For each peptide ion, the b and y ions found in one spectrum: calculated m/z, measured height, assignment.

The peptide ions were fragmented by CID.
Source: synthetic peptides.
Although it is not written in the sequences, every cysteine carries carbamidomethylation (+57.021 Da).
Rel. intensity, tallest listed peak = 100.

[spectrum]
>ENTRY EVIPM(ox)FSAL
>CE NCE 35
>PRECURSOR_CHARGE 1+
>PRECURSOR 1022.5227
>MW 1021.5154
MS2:
437.239: 2.00 <y4>
586.291: 1.00 <b5>
681.328: 100.00 <y6>
733.359: 4.00 <b6>
794.412: 9.00 <y7>
820.391: 5.00 <b7>
891.428: 17.00 <b8>

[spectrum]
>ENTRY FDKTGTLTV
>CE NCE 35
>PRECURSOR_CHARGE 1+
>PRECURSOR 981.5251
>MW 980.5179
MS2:
391.198: 4.00 <b3>
492.245: 11.00 <b4>
549.267: 4.00 <b5>
591.335: 7.00 <y6>
650.314: 21.00 <b6>
719.430: 37.99 <y7>
763.398: 100.00 <b7>
834.457: 4.00 <y8>
864.446: 77.00 <b8>

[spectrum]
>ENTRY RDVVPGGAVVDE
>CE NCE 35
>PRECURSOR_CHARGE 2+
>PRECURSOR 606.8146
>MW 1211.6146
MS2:
263.087: 14.00 <y2>
362.156: 9.00 <y3>
371.204: 2.00 <b3>
376.706: 2.00 <b8++>
426.240: 10.00 <b9++>
461.224: 7.00 <y4>
470.272: 100.00 <b4>
475.775: 26.00 <b10++>
532.261: 5.00 <y5>
533.288: 13.00 <b11++>
567.325: 2.00 <b5>
589.283: 8.00 <y6>
624.346: 2.00 <b6>
681.368: 2.00 <b7>
743.357: 93.99 <y8>
752.405: 14.00 <b8>
842.425: 3.00 <y9>
851.473: 29.00 <b9>
950.542: 30.00 <b10>
1065.569: 3.00 <b11>

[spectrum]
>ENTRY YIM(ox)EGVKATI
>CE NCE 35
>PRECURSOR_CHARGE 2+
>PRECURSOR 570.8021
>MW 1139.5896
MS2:
233.150: 16.00 <y2>
277.155: 26.00 <b2>
304.187: 4.00 <y3>
424.190: 34.01 <b3>
432.282: 100.00 <y4>
454.731: 5.00 <b8++>
489.270: 22.00 <y9++>
505.255: 54.98 <b9++>
531.350: 11.00 <y5>
553.233: 33.01 <b4>
588.372: 24.00 <y6>
610.254: 7.00 <b5>
709.323: 62.99 <b6>
717.414: 37.99 <y7>
837.417: 9.00 <b7>
864.450: 85.99 <y8>
908.455: 30.00 <b8>
977.534: 3.00 <y9>
1009.502: 37.01 <b9>

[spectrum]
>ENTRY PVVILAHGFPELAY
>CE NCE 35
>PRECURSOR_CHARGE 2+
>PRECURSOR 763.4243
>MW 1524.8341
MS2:
253.118: 3.00 <y2>
296.197: 2.00 <b3>
366.202: 2.00 <y3>
409.281: 2.00 <b4>
516.305: 1.00 <b10++>
522.365: 2.00 <b5>
580.827: 26.00 <b11++>
592.298: 60.99 <y5>
593.402: 17.00 <b6>
615.830: 1.00 <y11++>
637.369: 75.00 <b12++>
672.887: 95.02 <b13++>
730.461: 3.00 <b7>
787.482: 2.00 <b8>
796.388: 1.00 <y7>
933.446: 3.00 <y8>
934.551: 100.00 <b9>
1004.484: 4.00 <y9>
1031.604: 2.00 <b10>
1117.568: 3.00 <y10>
1160.646: 15.00 <b11>
1230.652: 2.00 <y11>
1273.730: 15.00 <b12>
1329.720: 2.00 <y12>
1344.767: 4.00 <b13>

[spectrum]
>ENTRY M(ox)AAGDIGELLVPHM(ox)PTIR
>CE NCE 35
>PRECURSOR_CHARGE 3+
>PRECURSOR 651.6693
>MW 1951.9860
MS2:
219.080: 12.00 <b2>
290.117: 8.00 <b3>
385.703: 8.00 <y6++>
434.229: 20.00 <y7++>
462.165: 6.00 <b5>
483.763: 15.00 <y8++>
486.303: 7.00 <y4>
540.305: 4.00 <y9++>
575.249: 6.00 <b6>
596.847: 8.00 <y10++>
632.271: 2.00 <b7>
633.339: 7.00 <y5>
661.368: 1.00 <y11++>
689.879: 34.01 <y12++>
746.421: 20.00 <y13++>
761.313: 5.00 <b8>
770.398: 3.00 <y6>
803.935: 9.00 <y14++>
832.445: 87.01 <y15++>
833.402: 18.01 <b16++>
867.451: 100.00 <y7>
874.398: 9.00 <b9>
903.483: 11.00 <y17++>
966.519: 5.00 <y8>
987.482: 11.00 <b10>
1079.603: 2.00 <y9>
1086.550: 4.00 <b11>

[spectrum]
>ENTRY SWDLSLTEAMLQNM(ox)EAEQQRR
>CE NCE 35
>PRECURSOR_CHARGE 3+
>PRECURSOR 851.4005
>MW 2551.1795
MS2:
274.119: 7.00 <b2>
389.146: 14.00 <b3>
394.212: 1.00 <y6++>
458.733: 2.00 <y7++>
502.230: 5.00 <b4>
589.262: 10.00 <b5>
653.302: 12.00 <y10++>
702.346: 5.00 <b6>
709.844: 13.00 <y11++>
716.380: 3.00 <y5>
775.364: 27.00 <y12++>
787.417: 6.00 <y6>
803.393: 5.00 <b7>
810.883: 16.00 <y13++>
875.404: 29.00 <y14++>
916.460: 3.00 <y7>
925.928: 70.02 <y15++>
932.436: 4.00 <b8>
982.470: 37.99 <y16++>
1003.473: 3.00 <b9>
1025.986: 75.00 <y17++>
1082.528: 31.01 <y18++>
1134.514: 2.00 <b10>
1140.041: 100.00 <y19++>
1189.541: 2.00 <b20++>
1247.598: 2.00 <b11>
1375.656: 2.00 <b12>

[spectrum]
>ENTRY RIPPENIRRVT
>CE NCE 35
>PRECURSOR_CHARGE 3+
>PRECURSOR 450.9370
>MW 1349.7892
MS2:
184.126: 9.68 <b3++>
219.134: 3.23 <y2>
232.653: 3.23 <b4++>
270.192: 32.25 <b2>
297.174: 6.45 <b5++>
322.714: 9.68 <y5++>
367.245: 9.68 <b3>
375.235: 6.45 <y3>
379.735: 100.00 <y6++>
410.737: 12.90 <b7++>
444.257: 9.68 <y7++>
492.783: 6.45 <y8++>
541.309: 70.95 <y9++>
566.839: 12.90 <b9++>
593.341: 51.61 <b5>
597.851: 29.03 <y10++>
616.373: 19.36 <b10++>
707.383: 6.45 <b6>

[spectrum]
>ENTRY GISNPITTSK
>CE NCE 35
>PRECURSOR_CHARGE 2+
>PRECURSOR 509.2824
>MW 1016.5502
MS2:
147.113: 1.00 <y1>
171.113: 17.00 <b2>
234.145: 5.00 <y2>
258.145: 8.00 <b3>
323.692: 5.00 <y6++>
335.193: 12.00 <y3>
372.188: 10.00 <b4>
380.714: 2.00 <y7++>
424.230: 37.99 <y8++>
436.240: 22.00 <y4>
469.241: 2.00 <b5>
480.772: 4.00 <y9++>
549.324: 3.00 <y5>
582.325: 8.00 <b6>
646.377: 79.98 <y6>
683.372: 5.00 <b7>
760.420: 22.00 <y7>
784.420: 2.00 <b8>
847.452: 100.00 <y8>
871.452: 3.00 <b9>

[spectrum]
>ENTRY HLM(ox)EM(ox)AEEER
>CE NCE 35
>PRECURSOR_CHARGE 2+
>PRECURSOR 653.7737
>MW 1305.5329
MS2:
251.150: 66.02 <b2>
304.162: 46.00 <y2>
317.146: 4.00 <y5++>
398.186: 3.00 <b3>
433.204: 20.00 <y3>
527.228: 11.00 <b4>
528.702: 5.00 <y8++>
562.247: 8.00 <y4>
585.244: 35.01 <y9++>
633.284: 14.00 <y5>
674.264: 4.00 <b5>
745.301: 5.00 <b6>
780.319: 15.00 <y6>
874.343: 18.99 <b7>
909.362: 37.01 <y7>
1003.386: 37.01 <b8>
1056.397: 100.00 <y8>
1132.429: 12.00 <b9>
1169.481: 20.00 <y9>